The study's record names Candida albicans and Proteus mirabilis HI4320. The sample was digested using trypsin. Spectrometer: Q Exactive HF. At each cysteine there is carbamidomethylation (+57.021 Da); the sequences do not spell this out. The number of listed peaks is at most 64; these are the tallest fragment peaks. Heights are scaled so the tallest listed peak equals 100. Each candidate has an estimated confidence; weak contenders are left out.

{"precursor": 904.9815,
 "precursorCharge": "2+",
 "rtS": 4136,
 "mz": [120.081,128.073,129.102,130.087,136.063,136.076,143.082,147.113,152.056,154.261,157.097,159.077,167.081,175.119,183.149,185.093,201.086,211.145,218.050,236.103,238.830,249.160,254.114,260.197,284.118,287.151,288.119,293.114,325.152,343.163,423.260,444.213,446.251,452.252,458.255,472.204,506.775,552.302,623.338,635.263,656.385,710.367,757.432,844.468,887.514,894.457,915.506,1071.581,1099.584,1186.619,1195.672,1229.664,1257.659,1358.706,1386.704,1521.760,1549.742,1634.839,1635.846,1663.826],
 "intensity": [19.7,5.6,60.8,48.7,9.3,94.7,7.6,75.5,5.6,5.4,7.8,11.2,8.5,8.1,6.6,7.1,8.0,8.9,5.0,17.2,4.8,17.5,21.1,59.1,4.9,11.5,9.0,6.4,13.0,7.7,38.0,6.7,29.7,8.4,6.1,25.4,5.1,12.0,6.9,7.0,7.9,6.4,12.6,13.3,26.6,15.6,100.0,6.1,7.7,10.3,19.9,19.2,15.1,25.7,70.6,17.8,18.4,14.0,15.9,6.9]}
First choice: AAFRPLTSAPSSAEYLK (confidence 0.99)
Chemical formula: C82H129N21O25
Calculated mass: 1807.9468 Da
Mass error: +0.9 ppm
Bond coverage: 12 of 16
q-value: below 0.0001
Protein match: L-threonine dehydratase (ilvA, B4F1U4)
Location: 2-18
Neutral mass: 1807.948 Da
Residues the ladder does not order: F3-R4, P5-L6, P10-S11
Fragment assignments: 120.08 immonium F, 129.10 y1-H2O, 130.09 y1-NH3, 136.08 immonium Y, 143.08 b2, 147.11 y1, 157.10 PS-CO internal, 159.08 SA internal, 167.08 PS-H2O internal, 183.15 PL-CO internal, 185.09 PS internal, 201.09 AE internal, 211.15 PL internal, 260.20 y2, 288.12 SAE internal, 293.11 EY internal, 343.16 SAPS internal, 423.26 y3, 446.25 b4, 458.26 b9 2+, 472.20 PSSAE internal, 552.30 y4, 623.34 y5, 635.26 PSSAEY internal, 656.39 b6, 710.37 y6, 757.43 b7, 844.47 b8, 887.51 a9, 894.46 y8, 915.51 b9, 1099.58 b11, 1186.62 b12, 1229.66 a13, 1257.66 b13, 1358.71 a14, 1386.70 b14